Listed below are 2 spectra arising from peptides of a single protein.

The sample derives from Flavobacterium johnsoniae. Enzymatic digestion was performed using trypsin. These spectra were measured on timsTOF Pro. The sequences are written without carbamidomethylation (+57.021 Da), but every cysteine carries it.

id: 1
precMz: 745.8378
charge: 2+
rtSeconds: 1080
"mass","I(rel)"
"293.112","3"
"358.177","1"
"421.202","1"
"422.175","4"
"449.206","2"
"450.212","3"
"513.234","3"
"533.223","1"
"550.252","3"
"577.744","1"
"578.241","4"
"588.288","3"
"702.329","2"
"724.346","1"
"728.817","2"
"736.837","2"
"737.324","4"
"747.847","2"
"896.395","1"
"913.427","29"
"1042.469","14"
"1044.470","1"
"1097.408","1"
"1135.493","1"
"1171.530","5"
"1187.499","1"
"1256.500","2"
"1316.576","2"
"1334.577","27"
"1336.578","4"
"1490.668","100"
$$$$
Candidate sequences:
- GVYEEPNNHFER, 0.99
Fragment matches: 1490.668 is parent; 913.427 is y(7); 1334.577 is y(10); 1042.469 is y(8); 1171.530 is y(9); 737.324 is parent-17^2; 578.241 is b(5); 588.288 is y(4); 293.112 is internal-YE; 513.234 is y(8)-17^2; 550.252 is a(5); 736.837 is parent-18^2; 1316.576 is b(11); 449.206 is b(4); 702.329 is y(5); 896.395 is y(7)-17; 1187.499 is b(10); 577.744 is y(9)-17^2

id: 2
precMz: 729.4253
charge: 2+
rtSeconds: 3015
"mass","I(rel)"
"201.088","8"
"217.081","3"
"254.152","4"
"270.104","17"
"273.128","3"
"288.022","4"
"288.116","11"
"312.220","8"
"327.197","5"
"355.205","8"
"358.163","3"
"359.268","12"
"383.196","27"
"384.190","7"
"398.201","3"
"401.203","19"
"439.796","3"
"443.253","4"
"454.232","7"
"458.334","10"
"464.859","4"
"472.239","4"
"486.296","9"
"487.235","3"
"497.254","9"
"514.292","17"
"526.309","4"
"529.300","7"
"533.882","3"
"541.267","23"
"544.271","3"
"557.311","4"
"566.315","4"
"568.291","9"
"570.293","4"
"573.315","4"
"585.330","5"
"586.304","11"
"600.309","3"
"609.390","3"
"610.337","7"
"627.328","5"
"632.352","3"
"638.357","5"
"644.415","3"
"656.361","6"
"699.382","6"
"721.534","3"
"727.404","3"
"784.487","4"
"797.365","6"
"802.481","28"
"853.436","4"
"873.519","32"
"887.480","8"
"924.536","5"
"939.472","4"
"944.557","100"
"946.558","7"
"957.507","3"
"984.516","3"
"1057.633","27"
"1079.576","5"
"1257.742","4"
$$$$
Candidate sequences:
- AESLIAAGTWVLVK, 0.99
Fragment matches: 944.557 is y(9); 873.519 is y(8); 802.481 is y(7); 1057.633 is y(10); 383.196 is b(4)-18; 401.203 is b(4); 270.104 is b(3)-18; 514.292 is b(5); 359.268 is y(3); 288.116 is b(3); 458.334 is y(4); 486.296 is a(5); 201.088 is b(2); 656.361 is b(7); 638.357 is b(7)-18; 585.330 is b(6); 784.487 is y(7)-18; 443.253 is internal-ESLI; 1257.742 is y(12); 644.415 is y(5); 217.081 is internal-ES

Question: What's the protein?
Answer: Protein translocase subunit SecA (secA, A0A1M5JL05).

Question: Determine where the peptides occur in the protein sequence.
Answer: GVYEEPNNHFER (907-918), AESLIAAGTWVLVK (1101-1114).

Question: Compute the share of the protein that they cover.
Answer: covered=26; length=1114 residues; coverage=2%